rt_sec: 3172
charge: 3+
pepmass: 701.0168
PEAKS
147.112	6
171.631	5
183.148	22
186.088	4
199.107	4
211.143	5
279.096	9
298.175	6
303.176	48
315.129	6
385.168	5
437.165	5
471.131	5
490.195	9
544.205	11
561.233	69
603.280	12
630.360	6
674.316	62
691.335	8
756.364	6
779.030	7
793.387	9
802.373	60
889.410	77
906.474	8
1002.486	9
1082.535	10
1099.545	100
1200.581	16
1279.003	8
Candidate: [+57.0215]-IGM[+15.9949]DALQVTPISQANADQR
Assignment confidence: unlikely
Alternatives: IGM[+15.9949]D[+57.0215]ALQVTPISQANADQR - unlikely
The fragments leave the site open.
Observed mass: 2100.029 Da
Assigned peaks under the best match: 1099.545: b10, 889.410: y8, 561.233: b5, 674.316: b6, 802.373: b7, 303.176: y2, 183.148: int. PI-CO, 1200.581: y11, 603.280: y5, 1002.486: b9, 490.195: b4, 315.129: int. ADQ, 298.175: int. VTP, 211.143: int. PI, 186.088: int. AN, 199.107: int. TP

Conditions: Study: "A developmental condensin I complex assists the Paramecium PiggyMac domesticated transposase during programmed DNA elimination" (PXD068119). The sample was obtained from Paramecium tetraurelia. The peptides come from proteins digested with trypsin. Mass spectrometer: timsTOF Pro 2.